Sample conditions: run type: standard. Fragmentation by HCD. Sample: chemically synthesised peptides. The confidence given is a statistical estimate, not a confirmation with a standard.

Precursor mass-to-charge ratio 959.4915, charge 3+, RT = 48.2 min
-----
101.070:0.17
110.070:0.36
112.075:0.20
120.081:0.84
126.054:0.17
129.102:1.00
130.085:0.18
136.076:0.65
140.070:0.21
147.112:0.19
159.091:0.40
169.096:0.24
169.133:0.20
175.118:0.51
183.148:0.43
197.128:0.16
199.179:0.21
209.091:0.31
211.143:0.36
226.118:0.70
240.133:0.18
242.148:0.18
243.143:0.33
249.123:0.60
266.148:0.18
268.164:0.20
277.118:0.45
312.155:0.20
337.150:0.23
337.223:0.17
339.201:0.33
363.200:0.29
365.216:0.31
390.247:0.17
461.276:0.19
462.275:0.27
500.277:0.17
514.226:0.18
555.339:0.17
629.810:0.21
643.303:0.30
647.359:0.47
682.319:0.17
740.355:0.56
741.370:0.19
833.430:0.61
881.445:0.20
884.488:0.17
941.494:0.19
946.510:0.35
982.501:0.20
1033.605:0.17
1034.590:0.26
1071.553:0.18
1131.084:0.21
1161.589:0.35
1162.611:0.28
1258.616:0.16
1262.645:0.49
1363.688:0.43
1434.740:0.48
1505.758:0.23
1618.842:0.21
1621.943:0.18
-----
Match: FENKPPPAVYDLAATTSQLGEWAKSR [firm]
Mods: none
Chemical formula: C130H198N34O40
Precursor error: +0.8 ppm
Intensity explained: 53%
Bonds covered: 15 of 25
Measured neutral mass: 2875.453 Da
Peak annotations: 120.081 [imm F], 136.076 [imm Y], 833.430 [y7], 249.123 [a2], 175.118 [y1], 1262.645 [y11], 1434.740 [y13], 647.359 [y5], 277.118 [b2], 1363.688 [y12], 159.091 [imm W], 1161.589 [y10], 946.510 [y8], 243.143 [int NK], 365.216 [int PPAV], 643.303 [int PPAVYD], 363.200 [int PPPA], 169.096 [int PA], 1505.758 [y14], 1131.084 [y21^2], 629.810 [b11^2], 1618.842 [y15], 268.164 [int PAV], 881.445 [b8], 461.276 [y4], 266.148 [int PPA], 242.148 [int QL], 390.247 [y3], 101.070 [imm Q], 1258.616 [b11]